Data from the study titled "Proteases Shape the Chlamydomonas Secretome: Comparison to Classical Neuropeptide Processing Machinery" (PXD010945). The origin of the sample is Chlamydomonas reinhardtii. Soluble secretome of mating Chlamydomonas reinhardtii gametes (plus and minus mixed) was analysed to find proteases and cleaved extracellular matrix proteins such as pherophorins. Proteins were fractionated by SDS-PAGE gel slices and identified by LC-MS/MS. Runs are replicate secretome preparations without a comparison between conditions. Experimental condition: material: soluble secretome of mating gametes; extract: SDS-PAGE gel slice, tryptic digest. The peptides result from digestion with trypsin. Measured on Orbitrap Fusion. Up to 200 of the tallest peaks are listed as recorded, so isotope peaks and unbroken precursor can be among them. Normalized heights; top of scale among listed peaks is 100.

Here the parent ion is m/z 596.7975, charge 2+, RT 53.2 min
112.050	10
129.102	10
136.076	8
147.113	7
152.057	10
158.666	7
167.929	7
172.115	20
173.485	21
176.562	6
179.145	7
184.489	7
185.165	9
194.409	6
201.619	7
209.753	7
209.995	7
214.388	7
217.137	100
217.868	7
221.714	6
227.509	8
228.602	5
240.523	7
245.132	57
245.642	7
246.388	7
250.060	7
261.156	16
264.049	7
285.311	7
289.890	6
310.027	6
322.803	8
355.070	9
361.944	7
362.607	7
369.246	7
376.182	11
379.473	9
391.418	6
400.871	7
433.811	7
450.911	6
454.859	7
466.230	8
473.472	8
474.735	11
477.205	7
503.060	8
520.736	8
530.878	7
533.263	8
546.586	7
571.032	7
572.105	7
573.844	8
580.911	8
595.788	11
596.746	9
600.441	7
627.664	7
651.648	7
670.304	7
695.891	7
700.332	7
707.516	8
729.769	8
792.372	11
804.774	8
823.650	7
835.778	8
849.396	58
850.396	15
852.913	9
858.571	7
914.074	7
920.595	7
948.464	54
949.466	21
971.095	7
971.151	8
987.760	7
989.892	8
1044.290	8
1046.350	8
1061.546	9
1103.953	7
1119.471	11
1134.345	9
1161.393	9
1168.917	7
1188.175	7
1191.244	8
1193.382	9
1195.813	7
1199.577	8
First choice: MLVGSDTIDNK 0.99
Chemical formula: C49H85N13O19S | Calculated monoisotopic mass: 1191.5805 Da | Error: -0.1 ppm | Matched intensity: 37% | Bonds covered: 7 of 10 | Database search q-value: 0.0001 | From protein: Chloroplast vesicle-inducing protein in plastids 1 (CHLRE_13g583550v5, Q66YD0) | Residues whose order the peaks leave open: S5-I8
Peak assignments:
147.113,y1+ +K
261.156,y2+ +N
376.182,y3+ +D
792.372,y7+
849.396,y8+ +G
948.464,y9+ +V
474.735,y9++
1061.546,y10+ +L
245.132,b2+ +ML
129.102,y1-H2O+
217.137,a2+
850.396,y8+ 13C
949.466,y9+ 13C